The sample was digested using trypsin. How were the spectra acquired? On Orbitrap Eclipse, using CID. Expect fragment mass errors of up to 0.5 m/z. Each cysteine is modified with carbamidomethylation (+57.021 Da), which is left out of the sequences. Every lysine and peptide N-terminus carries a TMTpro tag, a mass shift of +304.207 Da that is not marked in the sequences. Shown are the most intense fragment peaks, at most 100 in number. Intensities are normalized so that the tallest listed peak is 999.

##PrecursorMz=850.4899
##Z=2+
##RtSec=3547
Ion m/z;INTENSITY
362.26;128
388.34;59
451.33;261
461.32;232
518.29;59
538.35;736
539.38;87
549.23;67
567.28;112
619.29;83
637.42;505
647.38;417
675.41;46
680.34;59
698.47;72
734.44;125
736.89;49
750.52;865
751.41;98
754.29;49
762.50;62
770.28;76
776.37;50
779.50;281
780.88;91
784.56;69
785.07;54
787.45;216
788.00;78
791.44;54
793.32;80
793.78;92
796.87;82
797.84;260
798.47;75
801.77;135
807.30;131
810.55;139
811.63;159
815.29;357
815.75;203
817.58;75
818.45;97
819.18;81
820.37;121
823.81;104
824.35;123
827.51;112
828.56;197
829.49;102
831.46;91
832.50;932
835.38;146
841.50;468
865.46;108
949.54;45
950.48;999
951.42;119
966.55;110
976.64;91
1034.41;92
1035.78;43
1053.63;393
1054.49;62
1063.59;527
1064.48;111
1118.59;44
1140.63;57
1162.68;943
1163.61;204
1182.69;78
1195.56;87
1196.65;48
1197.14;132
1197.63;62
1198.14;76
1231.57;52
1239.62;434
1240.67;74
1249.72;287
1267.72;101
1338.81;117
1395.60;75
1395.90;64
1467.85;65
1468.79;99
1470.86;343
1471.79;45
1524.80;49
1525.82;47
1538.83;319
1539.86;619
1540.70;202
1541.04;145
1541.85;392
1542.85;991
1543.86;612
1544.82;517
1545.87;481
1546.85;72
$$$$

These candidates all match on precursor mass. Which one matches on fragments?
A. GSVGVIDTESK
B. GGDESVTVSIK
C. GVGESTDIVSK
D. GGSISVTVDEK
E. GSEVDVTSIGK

Answer: C
Match counts for b and y ions: 7 for A, 6 for B, 20 for C, 5 for D and 4 for E.

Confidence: 99%
Assignments: 950.48 b7, 1162.68 b9, 750.52 y4, 538.35 y2, 1063.59 b8, 637.42 y3, 841.50 precursor-H2O++, 1239.62 y9, 647.38 b4, 1053.63 y7, 1249.72 b10, 451.33 y1, 461.32 b2, 1163.61 b9 M+1, 835.38 b6, 362.26 b1, 734.44 b5, 951.42 b7 M+1, 1338.81 y10, 1064.48 b8 M+1, 966.55 y6, 865.46 y5, 751.41 y4 M+1, 539.38 y2 M+1, 1182.69 y8, 817.58 b6-H2O, 1240.67 y9 M+1, 1054.49 y7 M+1, 518.29 b3, 1231.57 b10-H2O, 949.54 y6-NH3